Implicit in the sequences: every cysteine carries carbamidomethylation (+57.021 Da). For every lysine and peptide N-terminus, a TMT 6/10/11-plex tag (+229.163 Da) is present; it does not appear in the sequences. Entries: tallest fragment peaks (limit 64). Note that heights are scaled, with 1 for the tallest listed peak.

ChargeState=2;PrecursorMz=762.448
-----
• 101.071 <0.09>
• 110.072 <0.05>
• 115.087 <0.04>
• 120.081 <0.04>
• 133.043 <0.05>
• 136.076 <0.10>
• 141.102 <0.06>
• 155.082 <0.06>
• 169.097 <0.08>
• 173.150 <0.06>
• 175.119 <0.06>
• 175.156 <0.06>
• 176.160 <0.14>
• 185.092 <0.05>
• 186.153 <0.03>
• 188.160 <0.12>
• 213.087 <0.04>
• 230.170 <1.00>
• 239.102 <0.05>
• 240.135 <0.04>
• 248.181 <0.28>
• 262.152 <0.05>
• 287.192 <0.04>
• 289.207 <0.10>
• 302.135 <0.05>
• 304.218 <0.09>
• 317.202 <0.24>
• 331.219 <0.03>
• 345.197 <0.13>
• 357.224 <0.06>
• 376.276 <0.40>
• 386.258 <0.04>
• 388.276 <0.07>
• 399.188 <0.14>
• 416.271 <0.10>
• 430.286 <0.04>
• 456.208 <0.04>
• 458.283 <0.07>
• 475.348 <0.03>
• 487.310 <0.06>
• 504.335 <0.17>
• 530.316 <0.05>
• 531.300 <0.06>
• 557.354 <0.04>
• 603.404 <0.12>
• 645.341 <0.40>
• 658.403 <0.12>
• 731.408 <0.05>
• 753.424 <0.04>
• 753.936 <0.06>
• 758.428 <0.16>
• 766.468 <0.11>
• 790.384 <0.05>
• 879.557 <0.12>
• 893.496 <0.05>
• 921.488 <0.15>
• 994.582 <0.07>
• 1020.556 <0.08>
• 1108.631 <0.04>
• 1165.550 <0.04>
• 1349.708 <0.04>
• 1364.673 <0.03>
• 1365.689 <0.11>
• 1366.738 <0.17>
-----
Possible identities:
1. SVNDLYVQK - confident
Matched intensity: 56%
Bonds covered: 8 of 8
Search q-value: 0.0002
Protein: Serpin family D member 1 (SERPIND1, A0A8I3PPY1)
Location: 267-275
Taxon: Canis lupus
Fragment ions:
  101.071 imm. Q
  136.076 imm. Y
  230.170 tag ion
  289.207 a(1)
  317.202 b(1)
  376.276 y(1)
  388.276 a(2)
  416.271 b(2)
  487.310 y(2)-NH3
  504.335 y(2)
  530.316 b(3)
  603.404 y(3)
  645.341 b(4)
  753.936 parent-NH3(2+)
  758.428 b(5)
  766.468 y(4)
  879.557 y(5)
  893.496 a(6)
  921.488 b(6)
  994.582 y(6)
  1020.556 b(7)
  1108.631 y(7)

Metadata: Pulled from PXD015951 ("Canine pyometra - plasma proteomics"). The biological source of the sample is Canis lupus familiaris. Sample conditions: material: blood plasma. The protease here was trypsin. Data acquired on Q Exactive Plus.